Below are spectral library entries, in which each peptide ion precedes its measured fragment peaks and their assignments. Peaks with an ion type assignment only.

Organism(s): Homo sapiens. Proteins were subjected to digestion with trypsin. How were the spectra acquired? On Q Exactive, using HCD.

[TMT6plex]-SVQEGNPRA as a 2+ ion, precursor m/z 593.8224
229.13/21% y(4)(2+)
230.17/100% intact tag
289.21/22% a(1)
317.20/39% b(1)
326.18/67% y(3)-NH3
343.21/42% y(3)
388.28/9% a(2)
398.26/6% b(2)-H2O
416.27/45% b(2)
440.23/11% y(4)-NH3
514.27/72% y(5)
516.33/7% a(3)
544.33/42% b(3)
549.30/18% b(8)(2+)
584.81/6% precursor-H2O(2+)
643.32/10% y(6)
673.37/46% b(4)
730.39/51% b(5)
771.37/8% y(7)
816.44/18% a(6)
844.43/82% b(6)
870.44/20% y(8)
Estimated confidence: 99%

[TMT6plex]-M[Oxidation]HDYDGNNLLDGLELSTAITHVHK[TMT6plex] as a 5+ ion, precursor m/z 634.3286
143.12/5% internal GL-CO
171.11/5% internal GL
209.14/4% internal HV-CO
215.14/7% internal IT
229.12/4% internal LD
230.17/18% intact tag
237.13/5% internal HV
239.11/8% internal TH
243.13/5% internal LE
286.14/7% internal LDG
315.15/9% b(3)(2+)
338.18/5% internal THV
375.23/10% y(4)(2+)
376.28/33% y(1)
396.68/5% b(4)(2+)
425.76/15% y(5)(2+)
454.19/14% b(5)(2+)
482.30/8% y(6)(2+)
482.70/12% b(6)(2+)
513.33/74% y(2)
517.82/11% y(7)(2+)
539.73/39% b(7)(2+)
565.29/7% b(3)-CH4SO
568.34/13% y(8)(2+)
587.74/8% b(8)-H2O(2+)
588.24/21% b(8)-NH3(2+)
596.75/100% b(8)(2+)
611.86/22% y(9)(2+)
612.40/29% y(3)
629.29/8% b(3)
644.28/5% b(9)-H2O(2+)
644.78/6% b(9)-NH3(2+)
653.29/28% b(9)(2+)
668.40/13% y(10)(2+)
723.92/4% y(11)-H2O(2+)
732.92/8% y(11)(2+)
749.46/16% y(4)
767.34/5% b(11)(2+)
792.36/5% b(4)
795.86/6% b(12)(2+)
843.38/5% b(5)-CH4SO
850.51/20% y(5)
875.49/4% y(14)(2+)
907.38/6% b(5)
963.59/5% y(6)
964.40/4% b(6)
1078.45/5% b(7)
Estimated confidence: 99%

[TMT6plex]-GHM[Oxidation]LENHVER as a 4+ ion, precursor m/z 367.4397
158.09/13% y(1)-NH3
175.12/100% y(1)
201.12/5% internal VE-CO
212.63/46% b(2)(2+)
224.11/5% internal NH-CO
229.12/4% internal VE
230.17/53% intact tag
252.11/12% internal NH
259.20/16% a(1)
270.65/22% y(4)(2+)
286.15/34% b(3)(2+)
287.14/5% y(2)-NH3
287.19/58% b(1)
304.16/76% y(2)
319.16/5% y(5)-NH3(2+)
383.19/7% y(6)-H2O(2+)
396.26/30% a(2)
403.23/91% y(3)
407.21/5% b(5)(2+)
424.25/87% b(2)
507.29/21% b(3)-CH4SO
540.29/26% y(4)
620.37/6% b(4)-CH4SO
637.30/6% y(5)-NH3
654.33/18% y(5)
749.41/5% b(5)-CH4SO
766.35/5% y(6)-NH3
783.38/18% y(6)
863.46/11% b(6)-CH4SO
Estimated confidence: 99%

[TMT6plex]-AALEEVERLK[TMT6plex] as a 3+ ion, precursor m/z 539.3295
230.17/100% intact tag
273.21/17% a(1)
301.21/14% b(1)
323.23/29% y(3)(2+)
344.25/6% a(2)
372.24/34% b(2)
376.28/75% y(1)
437.29/29% y(5)(2+)
485.33/44% b(3)
489.36/80% y(2)
501.81/33% y(6)(2+)
564.32/19% b(8)(2+)
586.37/5% a(4)
614.37/64% b(4)
622.87/7% y(8)(2+)
628.43/8% y(3)-NH3
658.39/8% y(9)(2+)
715.41/7% a(5)
743.41/65% b(5)
757.47/26% y(4)-NH3
774.50/6% y(4)
842.48/6% b(6)
971.52/7% b(7)
Estimated confidence: 99%

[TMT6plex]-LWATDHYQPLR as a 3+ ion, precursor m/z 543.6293
136.08/20% immonium Y
175.12/27% y(1)
230.17/100% intact tag
271.18/7% y(2)-NH3
315.26/10% a(1)
343.25/28% b(1)
368.23/12% y(3)-NH3
385.26/23% y(3)
477.26/16% b(6)(2+)
495.30/11% y(4)-H2O
513.31/13% y(4)
529.33/19% b(2)
600.37/15% b(3)
676.38/37% y(5)
701.42/9% b(4)
813.44/10% y(6)
816.44/48% b(5)
910.45/13% y(7)-H2O
Estimated confidence: 99%

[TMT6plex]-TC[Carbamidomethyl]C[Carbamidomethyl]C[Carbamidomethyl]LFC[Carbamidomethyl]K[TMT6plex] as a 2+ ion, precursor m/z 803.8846
120.08/3% immonium F
133.04/3% immonium C(cam)
230.17/100% intact tag
303.22/16% a(1)
331.22/25% b(1)
376.28/25% y(1)
463.25/3% a(2)
481.10/3% internal C[Carbamidomethyl]C[Carbamidomethyl]C[Carbamidomethyl]
491.25/15% b(2)
536.31/31% y(2)
594.18/3% internal C[Carbamidomethyl]C[Carbamidomethyl]C[Carbamidomethyl]L
623.28/9% a(3)
651.28/10% b(3)
683.37/25% y(3)
783.31/28% a(4)
796.46/10% y(4)
811.31/29% b(4)
896.40/22% a(5)
924.39/26% b(5)
956.49/14% y(5)
1043.46/8% a(6)
1071.46/19% b(6)
1116.52/4% y(6)
1203.50/4% a(7)
1231.49/9% b(7)
1276.54/14% y(7)
Estimated confidence: 99%